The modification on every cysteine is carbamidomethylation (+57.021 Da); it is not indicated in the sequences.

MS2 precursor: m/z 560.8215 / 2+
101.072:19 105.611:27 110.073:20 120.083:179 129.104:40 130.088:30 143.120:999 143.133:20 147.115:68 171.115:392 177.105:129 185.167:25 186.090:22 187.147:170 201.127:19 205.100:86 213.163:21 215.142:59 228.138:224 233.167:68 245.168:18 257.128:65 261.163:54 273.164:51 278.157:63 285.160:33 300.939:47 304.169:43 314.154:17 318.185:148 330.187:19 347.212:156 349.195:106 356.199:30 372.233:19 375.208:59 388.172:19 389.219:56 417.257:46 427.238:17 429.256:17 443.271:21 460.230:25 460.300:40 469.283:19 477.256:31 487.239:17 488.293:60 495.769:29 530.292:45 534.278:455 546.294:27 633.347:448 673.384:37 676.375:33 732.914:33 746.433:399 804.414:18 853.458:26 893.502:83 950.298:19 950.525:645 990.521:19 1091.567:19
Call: AVGFLVGQAMK
How sure: very high, 99%
PTMs: none
Chemical formula: C51H85N13O13S
Mass error: +15.5 ppm
Explained intensity: 85%
Backbone bonds with an ion: 9 of 10
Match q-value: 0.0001
Stretches of unproven order: A1-V2
Explained peaks:
101.072 19 Q immonium
105.611 27 ?
110.073 20 ?
120.083 179 F immonium
129.104 40 y1-H2O
130.088 30 y1-NH3
143.120 999 a2
143.133 20 ?
147.115 68 y1
171.115 392 b2
177.105 129 int GF-CO
185.167 25 int LV-CO
186.090 22 int GQ
187.147 170 ?
201.127 19 ?
205.100 86 int GF
213.163 21 int LV
215.142 59 ?
228.138 224 b3
233.167 68 int FL-CO
245.168 18 ?
257.128 65 int GQA
261.163 54 int FL
273.164 51 ?
278.157 63 y2
285.160 33 int VGQ
300.939 47 ?
304.169 43 int VGF
314.154 17 ?
318.185 148 int GFL
330.187 19 ?
347.212 156 a4
349.195 106 y3
356.199 30 int VGQA
372.233 19 ?
375.208 59 b4
388.172 19 int GQAM
389.219 56 ?
417.257 46 int VGFL
427.238 17 ?
429.256 17 ?
443.271 21 ?
460.230 25 y4-NH3
460.300 40 a5
469.283 19 ?
477.256 31 y4
487.239 17 ?
488.293 60 b5
495.769 29 ?
530.292 45 ?
534.278 455 y5
546.294 27 ?
633.347 448 y6
673.384 37 ?
676.375 33 ?
732.914 33 ?
746.433 399 y7
804.414 18 ?
853.458 26 ?
893.502 83 y8
950.298 19 ?
950.525 645 y9
990.521 19 ?
1091.567 19 ?

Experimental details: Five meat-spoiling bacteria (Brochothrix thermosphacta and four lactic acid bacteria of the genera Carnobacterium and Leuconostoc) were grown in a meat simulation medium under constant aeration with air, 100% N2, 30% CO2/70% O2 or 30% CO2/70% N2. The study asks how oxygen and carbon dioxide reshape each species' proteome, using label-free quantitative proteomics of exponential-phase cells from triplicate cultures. The sample: material: bacterial cells; medium: meat simulation medium; time: exponential growth phase. The proteins were cleaved with trypsin. The peptide ions were fragmented by HCD; the mass spectrometer was Q Exactive HF-X.